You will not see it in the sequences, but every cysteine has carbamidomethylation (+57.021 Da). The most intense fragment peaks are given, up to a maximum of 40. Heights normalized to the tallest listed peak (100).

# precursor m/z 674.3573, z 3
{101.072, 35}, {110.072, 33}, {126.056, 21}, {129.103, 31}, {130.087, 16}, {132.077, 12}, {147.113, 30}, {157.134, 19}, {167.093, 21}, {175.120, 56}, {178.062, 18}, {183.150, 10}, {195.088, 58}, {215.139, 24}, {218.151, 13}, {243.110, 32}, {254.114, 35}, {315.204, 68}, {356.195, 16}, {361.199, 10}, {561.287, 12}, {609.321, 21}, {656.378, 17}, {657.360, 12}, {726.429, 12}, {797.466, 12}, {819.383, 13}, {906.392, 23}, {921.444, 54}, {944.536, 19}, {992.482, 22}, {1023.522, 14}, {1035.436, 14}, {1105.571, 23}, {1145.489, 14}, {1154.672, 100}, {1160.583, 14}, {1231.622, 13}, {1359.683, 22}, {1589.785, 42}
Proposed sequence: (+42.01)-TQTPTRPQAHAQFTVPAK (confidence 0.90)
Mods: acetylation on the N-terminus | Molecular formula: C89H141N27O27 | Monoisotopic mass: 2020.0490 Da | Matched intensity: 36% | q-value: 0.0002 | Protein: PhoH-like protein (ybeZ2, A0ABY3Z6W7) | Organism: Streptomyces rimosus | Precursor neutral mass: 2020.050 Da | Residues the ladder does not order: T1-A9, F13-V15
Interpreted peaks: 101.072 (immonium Q) | 110.072 (immonium H) | 129.103 (y1-H2O) | 130.087 (y1-NH3) | 147.113 (y1) | 218.151 (y2) | 254.114 (b2-H2O) | 315.204 (y3) | 1023.522 (b9) | 1160.583 (b10) | 1231.622 (b11) | 1359.683 (b12) | 1589.785 (b14-H2O)

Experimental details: This one is from Streptomyces rimosus subsp. rimosus. Sample details: material: cells. The proteins had been digested by trypsin. Source instrument: Q Exactive HF. Fragment peaks have been charge-reduced to 1+ wherever their charge could be determined.